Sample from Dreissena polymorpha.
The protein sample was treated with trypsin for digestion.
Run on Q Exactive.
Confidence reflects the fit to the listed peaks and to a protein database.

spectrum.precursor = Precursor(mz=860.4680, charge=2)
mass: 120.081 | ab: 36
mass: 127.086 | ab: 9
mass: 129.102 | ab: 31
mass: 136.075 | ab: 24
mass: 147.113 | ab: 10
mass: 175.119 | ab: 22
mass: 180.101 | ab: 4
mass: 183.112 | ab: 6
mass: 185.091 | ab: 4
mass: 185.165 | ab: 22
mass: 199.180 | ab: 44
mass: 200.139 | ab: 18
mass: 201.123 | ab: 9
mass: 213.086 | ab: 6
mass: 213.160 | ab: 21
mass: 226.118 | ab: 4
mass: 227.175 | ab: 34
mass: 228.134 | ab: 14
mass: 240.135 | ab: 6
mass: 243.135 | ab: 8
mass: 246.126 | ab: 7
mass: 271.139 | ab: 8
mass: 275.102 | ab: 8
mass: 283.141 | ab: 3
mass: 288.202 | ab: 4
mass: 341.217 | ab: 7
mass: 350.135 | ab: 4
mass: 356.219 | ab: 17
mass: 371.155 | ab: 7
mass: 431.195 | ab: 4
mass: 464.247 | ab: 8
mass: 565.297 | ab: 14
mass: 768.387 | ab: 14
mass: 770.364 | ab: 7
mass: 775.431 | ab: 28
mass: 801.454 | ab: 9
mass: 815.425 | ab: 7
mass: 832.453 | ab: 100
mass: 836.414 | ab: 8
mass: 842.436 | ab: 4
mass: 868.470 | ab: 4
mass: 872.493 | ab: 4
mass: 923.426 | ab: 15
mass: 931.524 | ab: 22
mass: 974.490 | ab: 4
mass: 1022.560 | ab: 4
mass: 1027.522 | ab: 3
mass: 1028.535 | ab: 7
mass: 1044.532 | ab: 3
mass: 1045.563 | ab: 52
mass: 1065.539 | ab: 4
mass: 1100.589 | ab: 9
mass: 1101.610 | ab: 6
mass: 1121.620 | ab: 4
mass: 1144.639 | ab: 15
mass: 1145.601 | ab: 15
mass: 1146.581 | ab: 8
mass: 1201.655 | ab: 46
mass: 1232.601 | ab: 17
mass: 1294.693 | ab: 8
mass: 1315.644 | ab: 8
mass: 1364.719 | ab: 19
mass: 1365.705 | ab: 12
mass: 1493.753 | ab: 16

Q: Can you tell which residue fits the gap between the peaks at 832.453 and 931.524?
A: The residue matching the gap of 99.071 is valine (V), residue mass 99.068.

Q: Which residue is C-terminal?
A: It is arginine (R).

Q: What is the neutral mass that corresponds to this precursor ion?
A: 1718.921 Da, which is the difference m/z − 1.00728 multiplied by 2.

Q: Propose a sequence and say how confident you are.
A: LIEYGVNVGPITSTTR 99%

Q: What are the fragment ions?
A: Imm-Y 136.075 | y1 175.119 | a2 199.180 | b2 227.175 | internal IE 243.135 | internal GVN 271.139 | internal EYG 350.135 | b3 356.219 | y4 464.247 | y5 565.297 | y7 775.431 | y8-NH3 815.425 | y8 832.453 | y9 931.524 | y10-NH3 1028.535 | y10 1045.563 | y11 1144.639 | y12 1201.655 | y13 1364.719 | y14 1493.753

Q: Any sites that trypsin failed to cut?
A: Zero missed sites.